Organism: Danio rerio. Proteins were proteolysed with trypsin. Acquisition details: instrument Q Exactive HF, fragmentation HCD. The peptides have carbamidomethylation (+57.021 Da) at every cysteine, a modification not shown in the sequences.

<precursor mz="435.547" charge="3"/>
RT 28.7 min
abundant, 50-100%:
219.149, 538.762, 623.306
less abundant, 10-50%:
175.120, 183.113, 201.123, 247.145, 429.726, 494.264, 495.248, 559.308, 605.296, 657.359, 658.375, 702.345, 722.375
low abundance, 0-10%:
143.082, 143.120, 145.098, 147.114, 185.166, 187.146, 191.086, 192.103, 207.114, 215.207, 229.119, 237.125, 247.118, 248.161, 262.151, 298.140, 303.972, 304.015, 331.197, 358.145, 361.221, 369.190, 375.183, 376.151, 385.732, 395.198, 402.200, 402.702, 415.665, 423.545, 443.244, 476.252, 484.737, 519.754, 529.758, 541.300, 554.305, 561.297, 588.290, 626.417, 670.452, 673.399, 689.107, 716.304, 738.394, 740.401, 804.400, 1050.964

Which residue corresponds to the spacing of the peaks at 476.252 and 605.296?
Between the peaks lies a gap of 129.044, matching glutamate (E), for which the residue mass is 129.043.

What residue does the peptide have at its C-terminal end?
That is arginine (R).

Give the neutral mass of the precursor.
1303.619 Da, i.e. (m/z − 1.00728) × 3.

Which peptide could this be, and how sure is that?
EVSMRPEDVSR
P(correct): 99%
Close rivals: -

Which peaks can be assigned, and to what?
{"y1": 175.120, "y2": 262.151, "y3": 361.221, "y4": 476.252, "y5": 605.296, "y6": 702.345, "y7^2": 429.726, "y8^2": 495.248, "y9^2": 538.762, "y10^2": 588.290, "b2": 229.119, "y9-18^2": 529.758, "b3-18": 298.140, "a2": 201.123, "internal SMR": 375.183}

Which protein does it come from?
Protein XRP2 (rp2, F1QC45), residues 295 to 305.

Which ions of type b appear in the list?
b2.